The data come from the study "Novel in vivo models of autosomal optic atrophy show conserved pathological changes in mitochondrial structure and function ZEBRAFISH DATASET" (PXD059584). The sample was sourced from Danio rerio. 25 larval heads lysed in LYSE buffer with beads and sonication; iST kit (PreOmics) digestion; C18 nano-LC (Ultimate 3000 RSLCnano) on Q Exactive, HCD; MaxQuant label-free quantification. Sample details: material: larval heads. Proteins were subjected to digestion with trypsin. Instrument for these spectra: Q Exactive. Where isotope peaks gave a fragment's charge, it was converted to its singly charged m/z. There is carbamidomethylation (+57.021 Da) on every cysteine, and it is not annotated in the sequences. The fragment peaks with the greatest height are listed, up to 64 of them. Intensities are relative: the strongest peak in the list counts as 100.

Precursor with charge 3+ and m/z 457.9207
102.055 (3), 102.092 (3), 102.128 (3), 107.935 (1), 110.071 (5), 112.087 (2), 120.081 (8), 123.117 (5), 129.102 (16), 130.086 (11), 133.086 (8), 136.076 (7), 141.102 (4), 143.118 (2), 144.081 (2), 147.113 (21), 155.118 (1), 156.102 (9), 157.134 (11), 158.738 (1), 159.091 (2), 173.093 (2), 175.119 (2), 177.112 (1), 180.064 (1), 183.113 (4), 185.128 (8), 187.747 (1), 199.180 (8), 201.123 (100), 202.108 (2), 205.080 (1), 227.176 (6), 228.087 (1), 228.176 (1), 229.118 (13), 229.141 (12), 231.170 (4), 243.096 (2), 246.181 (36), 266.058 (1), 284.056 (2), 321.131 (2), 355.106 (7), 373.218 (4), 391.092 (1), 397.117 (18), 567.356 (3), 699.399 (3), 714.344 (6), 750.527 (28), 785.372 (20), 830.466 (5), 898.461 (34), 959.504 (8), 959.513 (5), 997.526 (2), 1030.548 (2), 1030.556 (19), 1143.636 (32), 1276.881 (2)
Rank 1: DILAEAERLDVK (confidence 0.99)
Elemental formula: C59H102N16O21
Precursor error: -0.2 ppm
Matched intensity: 62%
Bond coverage: 7 of 11
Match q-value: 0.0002
Species: Danio rerio
Order not fixed by the main ion series: D1-I2, A6-R8, L9-D10
Identified fragments:
102.055 3 immonium E
102.092 3 unassigned
102.128 3 unassigned
107.935 1 unassigned
110.071 5 unassigned
112.087 2 immonium R-NH3
120.081 8 unassigned
123.117 5 unassigned
129.102 16 y1-H2O
130.086 11 y1-NH3
133.086 8 unassigned
136.076 7 unassigned
141.102 4 unassigned
143.118 2 unassigned
144.081 2 unassigned
147.113 21 y1
155.118 1 unassigned
156.102 9 unassigned
157.134 11 int LA-CO
158.738 1 unassigned
159.091 2 unassigned
173.093 2 unassigned
175.119 2 unassigned
177.112 1 unassigned
180.064 1 unassigned
183.113 4 unassigned
185.128 8 int LA
187.747 1 unassigned
199.180 8 int IL-CO
201.123 100 a2
202.108 2 unassigned
205.080 1 unassigned
227.176 6 int IL
228.087 1 unassigned
228.176 1 unassigned
229.118 13 b2
229.141 12 unassigned
231.170 4 unassigned
243.096 2 unassigned
246.181 36 y2
266.058 1 unassigned
284.056 2 unassigned
321.131 2 unassigned
355.106 7 unassigned
373.218 4 unassigned
391.092 1 unassigned
397.117 18 unassigned
567.356 3 unassigned
699.399 3 unassigned
714.344 6 unassigned
750.527 28 unassigned
785.372 20 unassigned
830.466 5 y7
898.461 34 b8
959.504 8 unassigned
959.513 5 y8
997.526 2 unassigned
1030.548 2 unassigned
1030.556 19 y9
1143.636 32 y10
1276.881 2 unassigned